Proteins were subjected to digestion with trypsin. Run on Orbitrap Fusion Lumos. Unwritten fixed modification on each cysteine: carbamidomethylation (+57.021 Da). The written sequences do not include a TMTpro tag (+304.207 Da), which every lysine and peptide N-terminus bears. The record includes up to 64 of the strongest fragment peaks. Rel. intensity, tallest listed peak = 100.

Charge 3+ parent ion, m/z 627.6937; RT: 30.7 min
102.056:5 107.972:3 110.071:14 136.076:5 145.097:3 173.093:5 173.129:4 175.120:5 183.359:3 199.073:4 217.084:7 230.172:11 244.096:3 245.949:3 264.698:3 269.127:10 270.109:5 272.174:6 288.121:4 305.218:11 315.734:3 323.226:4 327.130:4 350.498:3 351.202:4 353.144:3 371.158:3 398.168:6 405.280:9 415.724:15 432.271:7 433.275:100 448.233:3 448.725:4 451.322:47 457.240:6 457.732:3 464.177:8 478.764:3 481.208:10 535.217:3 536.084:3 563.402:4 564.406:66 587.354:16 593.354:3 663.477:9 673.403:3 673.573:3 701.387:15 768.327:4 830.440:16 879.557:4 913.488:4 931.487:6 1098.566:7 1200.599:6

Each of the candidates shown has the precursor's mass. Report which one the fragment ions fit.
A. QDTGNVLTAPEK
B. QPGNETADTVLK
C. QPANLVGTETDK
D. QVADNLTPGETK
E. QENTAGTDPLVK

Candidate B.

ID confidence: firm, 99%
Ions assigned:
102.056 imm(E)
145.097 TA-CO internal
173.093 TA internal
199.073 DT-H2O internal
217.084 DT internal
244.096 NE internal
269.127 PGN internal
270.109 TAD-H2O internal
288.121 TAD internal
305.218 cleaved tag
398.168 PGNE internal
405.280 a1
433.275 b1
451.322 y1
564.406 y2
587.354 b3
663.477 y3
673.403 a4
701.387 b4
830.440 b5
879.557 y5
913.488 b6-H2O
931.487 b6
1200.599 b9-H2O